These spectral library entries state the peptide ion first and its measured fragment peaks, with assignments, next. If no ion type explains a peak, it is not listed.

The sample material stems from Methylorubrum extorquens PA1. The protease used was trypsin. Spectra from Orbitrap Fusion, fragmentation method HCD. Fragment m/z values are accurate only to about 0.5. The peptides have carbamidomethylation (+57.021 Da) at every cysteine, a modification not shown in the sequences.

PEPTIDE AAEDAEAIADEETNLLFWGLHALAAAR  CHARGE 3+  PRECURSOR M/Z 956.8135
115.19	13	a2
143.17	25	b2
272.05	17	b3
387.24	37	b4
388.32	13	y4
430.21	10	a5
458.15	21	b5
501.42	10	y5
569.37	24	b6-H2O
572.40	16	y6
587.28	23	b6
607.10	18	y11^2
640.23	20	b7-H2O
658.23	35	b7
659.31	12	b7+i
700.34	12	y19^3
709.60	12	y7
879.58	26	y9
880.61	15	y9+i
892.10	20	y16^2
929.50	16	a10
1049.88	100	y19^2
1065.72	30	y10
1066.74	20	y10+i
1142.00	34	y21^2
1206.37	16	y22^2
1212.82	34	y11
1213.77	30	y11+i
1325.87	10	y12
Reliability: confident